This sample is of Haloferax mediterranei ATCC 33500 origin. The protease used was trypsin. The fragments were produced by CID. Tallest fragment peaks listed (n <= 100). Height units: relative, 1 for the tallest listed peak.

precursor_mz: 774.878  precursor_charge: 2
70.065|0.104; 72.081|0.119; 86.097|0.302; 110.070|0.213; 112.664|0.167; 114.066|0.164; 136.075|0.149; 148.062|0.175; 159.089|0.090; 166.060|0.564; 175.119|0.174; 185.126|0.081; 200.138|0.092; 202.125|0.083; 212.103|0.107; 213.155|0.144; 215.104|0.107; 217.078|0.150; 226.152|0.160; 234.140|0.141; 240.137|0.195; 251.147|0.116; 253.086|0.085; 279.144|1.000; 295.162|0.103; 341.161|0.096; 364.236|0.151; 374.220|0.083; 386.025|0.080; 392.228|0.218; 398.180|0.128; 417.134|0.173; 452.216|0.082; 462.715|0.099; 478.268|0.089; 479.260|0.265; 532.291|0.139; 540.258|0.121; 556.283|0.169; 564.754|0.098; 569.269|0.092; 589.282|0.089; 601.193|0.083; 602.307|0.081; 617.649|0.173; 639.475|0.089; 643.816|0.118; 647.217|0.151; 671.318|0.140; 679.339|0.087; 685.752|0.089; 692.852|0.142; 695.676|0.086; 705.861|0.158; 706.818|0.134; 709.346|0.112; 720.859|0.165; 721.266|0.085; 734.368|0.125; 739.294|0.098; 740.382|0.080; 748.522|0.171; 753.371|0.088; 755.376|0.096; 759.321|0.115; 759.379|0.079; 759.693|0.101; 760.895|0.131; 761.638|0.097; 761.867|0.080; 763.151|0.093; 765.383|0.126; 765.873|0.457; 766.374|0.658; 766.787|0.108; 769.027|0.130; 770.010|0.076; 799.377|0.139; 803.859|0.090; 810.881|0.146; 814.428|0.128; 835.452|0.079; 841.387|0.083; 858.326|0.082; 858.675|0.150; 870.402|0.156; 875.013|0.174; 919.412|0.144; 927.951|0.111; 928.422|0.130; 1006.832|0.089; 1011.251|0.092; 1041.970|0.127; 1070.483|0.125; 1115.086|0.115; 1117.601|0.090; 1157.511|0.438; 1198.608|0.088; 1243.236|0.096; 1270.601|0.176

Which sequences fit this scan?
  (fo)-HLLSAEAQDYFAR: 90%

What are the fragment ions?
175.119 = y1; 556.283 = y4; 671.318 = y5; 799.377 = y6; 870.402 = y7; 1070.483 = y9; 1157.511 = y10; 1270.601 = y11; 166.060 = b1; 279.144 = b2; 392.228 = b3; 479.260 = b4; 679.339 = b6; 374.220 = b3-H2O; 532.291 = b5-H2O; 251.147 = a2; 364.236 = a3; 765.873 = prec-H2O++; 766.374 = prec-NH3++; 86.097 = imm L/I; 110.070 = imm H; 136.075 = imm Y

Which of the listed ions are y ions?
y1, y4, y5, y6, y7, y9, y10 and y11.

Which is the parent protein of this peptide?
ABC-type iron(III) transport system,substrate-binding protein (sfuA, I3R5I9), residues 325 to 337.

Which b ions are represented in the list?
b1, b2, b3, b4 and b6.